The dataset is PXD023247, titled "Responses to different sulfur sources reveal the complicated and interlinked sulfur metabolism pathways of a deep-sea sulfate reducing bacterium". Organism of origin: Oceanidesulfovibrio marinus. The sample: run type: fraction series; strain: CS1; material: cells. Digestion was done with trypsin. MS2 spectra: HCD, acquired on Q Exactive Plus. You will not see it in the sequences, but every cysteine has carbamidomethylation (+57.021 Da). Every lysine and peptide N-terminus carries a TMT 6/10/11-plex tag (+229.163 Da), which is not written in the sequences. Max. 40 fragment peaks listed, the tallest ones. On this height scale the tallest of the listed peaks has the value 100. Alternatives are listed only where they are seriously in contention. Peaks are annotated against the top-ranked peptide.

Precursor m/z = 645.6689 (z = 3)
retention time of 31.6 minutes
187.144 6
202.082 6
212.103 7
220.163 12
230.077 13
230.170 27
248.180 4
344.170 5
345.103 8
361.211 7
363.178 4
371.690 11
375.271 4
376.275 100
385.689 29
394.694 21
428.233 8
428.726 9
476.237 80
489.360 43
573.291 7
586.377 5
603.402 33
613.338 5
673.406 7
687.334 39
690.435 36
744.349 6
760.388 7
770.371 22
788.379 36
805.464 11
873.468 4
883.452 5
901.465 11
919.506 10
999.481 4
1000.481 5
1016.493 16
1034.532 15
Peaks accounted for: 376.275: y1; 489.360: y2; 603.402: y3; 690.435: y4; 805.464: y5; 919.506: y6; 1034.532: y7; 361.211: b1; 476.237: b2; 573.291: b3; 687.334: b4; 788.379: b5; 901.465: b6; 1016.493: b7; 586.377: y3-NH3; 673.406: y4-NH3; 770.371: b5-H2O; 883.452: b6-H2O; 760.388: a5; 873.468: a6; 202.082: internal-SN; 212.103: internal-PN; 230.077: internal-DN; 345.103: internal-DND; 230.170: tag ion
Candidate sequences:
1) MDPNTLDNDSNLK | 0.99
PTMs: only the fixed ones
Chemical formula: C75[13C]8H137N19[15N]2O29S
Error: +1.4 ppm
Intensity explained: 81%
Cleavages seen: 12 of 12
Protein: Uncharacterized protein (E8L03_14905, A0ABX6NHM4)
Protein positions: 1-13
Observed mass: 1933.985 Da
Order taken from the database: none